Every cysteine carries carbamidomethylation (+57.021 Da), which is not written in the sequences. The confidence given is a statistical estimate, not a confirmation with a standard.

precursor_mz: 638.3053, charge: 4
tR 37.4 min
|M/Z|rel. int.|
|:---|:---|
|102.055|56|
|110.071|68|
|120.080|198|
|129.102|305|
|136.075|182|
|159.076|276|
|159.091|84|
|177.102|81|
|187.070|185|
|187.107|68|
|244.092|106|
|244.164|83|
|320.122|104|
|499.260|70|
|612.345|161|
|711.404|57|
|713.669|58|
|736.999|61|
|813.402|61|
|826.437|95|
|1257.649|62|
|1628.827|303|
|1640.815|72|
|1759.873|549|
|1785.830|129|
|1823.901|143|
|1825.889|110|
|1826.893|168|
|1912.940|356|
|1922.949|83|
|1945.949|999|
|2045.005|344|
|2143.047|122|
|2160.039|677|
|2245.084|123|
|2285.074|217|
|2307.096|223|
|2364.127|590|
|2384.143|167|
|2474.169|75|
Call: DAGFDVWMGNSRGNTWSRKHKT
Estimated probability: 0.90
Other candidates: none
PTMs: none | Monoisotopic mass: 2549.1982 Da | Mass error: -2.4 ppm | Explained intensity: 61% | Bonds covered: 7 of 21 | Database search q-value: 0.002 | Protein match: Lysosomal acid lipase/cholesteryl ester hydrolase (LIPA, P38571) | Position in protein: 110-131 | Organism: Homo sapiens | Order not fixed by the main ion series: D1-A2, G9-T22
Peak identities: {"y14": 1628.83, "y15 +M": 1759.87, "y16 +W": 1945.95, "y17 +V": 2045.01, "y18 +D": 2160.04, "y19 +F": 2307.10, "y20 +G": 2364.13, "b2 +DA": 187.07, "b3 +G": 244.09, "y1-H2O": 102.06, "a2": 159.08, "internal GFD": 320.12, "immonium H": 110.07, "immonium F": 120.08, "immonium W": 159.09}

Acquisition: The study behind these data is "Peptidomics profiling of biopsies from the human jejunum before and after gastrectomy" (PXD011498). The sample derives from Homo sapiens. The sample: material: jejunum biopsy tissue; extract: peptides, guanidine HCl homogenate, acetonitrile precipitation, HLB solid phase extraction, reduced and alkylated. Enzyme field: none; sample not digested. Run on Q Exactive.